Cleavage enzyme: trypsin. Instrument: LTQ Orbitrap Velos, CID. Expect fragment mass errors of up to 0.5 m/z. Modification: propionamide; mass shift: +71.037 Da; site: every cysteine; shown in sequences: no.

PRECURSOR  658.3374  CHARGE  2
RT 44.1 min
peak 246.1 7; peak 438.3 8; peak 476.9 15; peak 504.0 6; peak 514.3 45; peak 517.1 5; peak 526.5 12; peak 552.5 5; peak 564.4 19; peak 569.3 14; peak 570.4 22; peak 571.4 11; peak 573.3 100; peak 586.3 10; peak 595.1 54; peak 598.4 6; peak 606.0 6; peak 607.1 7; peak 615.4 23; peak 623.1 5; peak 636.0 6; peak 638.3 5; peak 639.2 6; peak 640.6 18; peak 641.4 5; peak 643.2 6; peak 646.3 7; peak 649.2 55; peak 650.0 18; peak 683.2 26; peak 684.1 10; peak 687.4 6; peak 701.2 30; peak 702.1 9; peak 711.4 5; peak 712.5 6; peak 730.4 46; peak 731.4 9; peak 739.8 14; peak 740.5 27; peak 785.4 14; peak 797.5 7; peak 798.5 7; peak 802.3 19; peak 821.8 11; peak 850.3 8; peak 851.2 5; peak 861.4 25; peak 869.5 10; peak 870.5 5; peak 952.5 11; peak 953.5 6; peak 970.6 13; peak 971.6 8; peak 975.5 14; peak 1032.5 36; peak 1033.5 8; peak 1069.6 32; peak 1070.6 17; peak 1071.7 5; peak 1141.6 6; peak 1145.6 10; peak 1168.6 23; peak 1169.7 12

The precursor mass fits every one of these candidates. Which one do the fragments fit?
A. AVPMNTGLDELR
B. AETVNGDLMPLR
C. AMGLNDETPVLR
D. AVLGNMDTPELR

Choice D, AVLGNMDTPELR. How many b and y ions match? 5 for A, 3 for B, 3 for C and 14 for D.

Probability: 0.99
Marked peaks: 514.3 is y4, 615.4 is y5, 730.4 is y6, 861.4 is y7, 975.5 is y8, 1032.5 is y9, 1145.6 is y10, 573.3 is y10 2+, 623.1 is y11 2+, 586.3 is b6, 802.3 is b8, 1141.6 is b11, 598.4 is y5-NH3, 712.5 is y6-H2O, 564.4 is y10-H2O 2+, 438.3 is b5-NH3, 569.3 is b6-NH3, 785.4 is b8-NH3, 649.2 is p-H2O 2+, 731.4 is y6 isotope, 1033.5 is y9 isotope